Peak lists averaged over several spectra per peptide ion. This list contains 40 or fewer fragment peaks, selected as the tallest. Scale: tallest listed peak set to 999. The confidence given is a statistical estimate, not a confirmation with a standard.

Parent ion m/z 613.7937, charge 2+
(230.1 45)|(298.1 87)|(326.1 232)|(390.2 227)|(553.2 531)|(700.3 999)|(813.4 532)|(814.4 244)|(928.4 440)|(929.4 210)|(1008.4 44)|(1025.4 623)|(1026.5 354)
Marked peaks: y3 = 390.2, y4 = 553.2, y5 = 700.3, y6 = 813.4, y6 isotope = 814.4, y7 = 928.4, y7 isotope = 929.4, y8-17 = 1008.4, y8 = 1025.4, y8 isotope = 1026.5
Peptide call: SNPDIFYTNR (firm, 99%)
Molecular formula: C54H79N15O18
Calculated monoisotopic mass: 1225.5728 Da
Protein: Beta-amylase (BMY1, P55005)
Taxon: Zea mays

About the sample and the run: Species of origin: Zea mays. Peptide fragmentation: HCD. The fragment scans are low resolution (about ±0.5 m/z).